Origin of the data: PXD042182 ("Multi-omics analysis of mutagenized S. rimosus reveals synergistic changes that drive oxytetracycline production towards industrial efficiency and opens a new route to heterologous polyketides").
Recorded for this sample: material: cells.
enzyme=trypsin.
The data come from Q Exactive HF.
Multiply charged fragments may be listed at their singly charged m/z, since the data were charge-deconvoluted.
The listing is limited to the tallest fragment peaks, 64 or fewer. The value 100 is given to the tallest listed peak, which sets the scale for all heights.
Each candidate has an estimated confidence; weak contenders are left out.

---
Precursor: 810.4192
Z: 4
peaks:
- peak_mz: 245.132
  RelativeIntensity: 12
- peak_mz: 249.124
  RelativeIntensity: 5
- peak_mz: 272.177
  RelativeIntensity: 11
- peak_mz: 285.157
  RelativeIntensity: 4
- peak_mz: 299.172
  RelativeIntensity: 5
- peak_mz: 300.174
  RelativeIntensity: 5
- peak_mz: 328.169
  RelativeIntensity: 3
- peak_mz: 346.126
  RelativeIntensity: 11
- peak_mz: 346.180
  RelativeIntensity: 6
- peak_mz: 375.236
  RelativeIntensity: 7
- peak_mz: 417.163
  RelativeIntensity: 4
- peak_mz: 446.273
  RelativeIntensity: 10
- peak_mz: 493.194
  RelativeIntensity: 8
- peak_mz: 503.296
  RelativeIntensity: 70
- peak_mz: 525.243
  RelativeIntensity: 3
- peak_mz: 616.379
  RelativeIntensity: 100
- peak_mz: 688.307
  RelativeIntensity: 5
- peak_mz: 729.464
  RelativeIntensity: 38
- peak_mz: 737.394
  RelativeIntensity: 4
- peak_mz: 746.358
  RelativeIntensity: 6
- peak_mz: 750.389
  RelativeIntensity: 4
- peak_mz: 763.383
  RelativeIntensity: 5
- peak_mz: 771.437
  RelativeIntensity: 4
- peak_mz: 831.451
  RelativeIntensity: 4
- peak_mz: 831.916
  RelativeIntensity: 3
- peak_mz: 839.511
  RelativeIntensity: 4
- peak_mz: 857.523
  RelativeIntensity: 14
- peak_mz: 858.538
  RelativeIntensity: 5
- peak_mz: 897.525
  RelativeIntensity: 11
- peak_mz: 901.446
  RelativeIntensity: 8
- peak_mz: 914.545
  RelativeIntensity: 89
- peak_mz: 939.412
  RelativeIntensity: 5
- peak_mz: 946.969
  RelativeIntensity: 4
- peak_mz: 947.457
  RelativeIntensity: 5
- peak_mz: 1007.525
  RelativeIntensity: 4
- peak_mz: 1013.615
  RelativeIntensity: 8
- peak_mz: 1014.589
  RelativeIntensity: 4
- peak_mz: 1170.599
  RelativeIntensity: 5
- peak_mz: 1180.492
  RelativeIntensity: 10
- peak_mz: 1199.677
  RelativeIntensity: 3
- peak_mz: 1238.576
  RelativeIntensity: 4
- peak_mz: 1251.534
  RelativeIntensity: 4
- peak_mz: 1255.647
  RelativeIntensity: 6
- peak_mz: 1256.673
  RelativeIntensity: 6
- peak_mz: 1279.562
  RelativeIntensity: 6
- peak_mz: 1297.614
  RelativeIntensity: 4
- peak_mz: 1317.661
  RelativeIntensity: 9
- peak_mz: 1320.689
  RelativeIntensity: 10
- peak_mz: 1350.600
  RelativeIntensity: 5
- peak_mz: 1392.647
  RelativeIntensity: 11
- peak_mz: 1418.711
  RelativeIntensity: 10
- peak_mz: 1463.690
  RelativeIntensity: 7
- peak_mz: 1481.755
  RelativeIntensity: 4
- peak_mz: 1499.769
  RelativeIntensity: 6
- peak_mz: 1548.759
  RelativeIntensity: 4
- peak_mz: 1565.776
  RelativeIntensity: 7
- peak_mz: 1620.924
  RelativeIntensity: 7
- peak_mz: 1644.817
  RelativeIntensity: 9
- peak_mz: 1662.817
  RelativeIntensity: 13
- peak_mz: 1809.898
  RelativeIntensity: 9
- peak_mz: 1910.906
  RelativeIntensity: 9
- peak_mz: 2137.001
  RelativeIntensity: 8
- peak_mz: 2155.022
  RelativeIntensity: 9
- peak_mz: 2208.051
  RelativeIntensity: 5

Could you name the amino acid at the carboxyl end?
That is arginine (R).

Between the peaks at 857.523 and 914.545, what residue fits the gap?
A residue mass of 57.021, that of glycine (G), matches the observed gap of 57.022.

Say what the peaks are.
m/z 375.236: y3 +TVR
m/z 446.273: y4 +A
m/z 503.296: y5 +G
m/z 616.379: y6 +I
m/z 729.464: y7 +I
m/z 857.523: y8 +Q
m/z 914.545: y9 +G
m/z 1013.615: y10 +V
m/z 1199.677: y12 +DA
m/z 245.132: b2 +LM
m/z 346.180: b3 +T
m/z 763.383: b7
m/z 1499.769: b14
m/z 750.389: b14++
m/z 831.916: b15++ +Y
m/z 1809.898: b16 +F
m/z 2155.022: b19 +TED
m/z 839.511: y8-H2O
m/z 897.525: y9-NH3
m/z 328.169: b3-H2O
m/z 746.358: b7-NH3
m/z 1481.755: b14-H2O
m/z 1644.817: b15-H2O
m/z 946.969: b17-H2O++
m/z 947.457: b17-NH3++
m/z 2137.001: b19-H2O
m/z 2208.051: b20-H2O
m/z 249.124: int TF
m/z 285.157: int VGQ
m/z 299.172: int GQI
m/z 346.126: int TED
m/z 417.163: int TEDA
m/z 493.194: int FTED

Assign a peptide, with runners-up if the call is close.
- LMTFGNVLVTSHQAYFTEDAVGQIIGATVR	0.99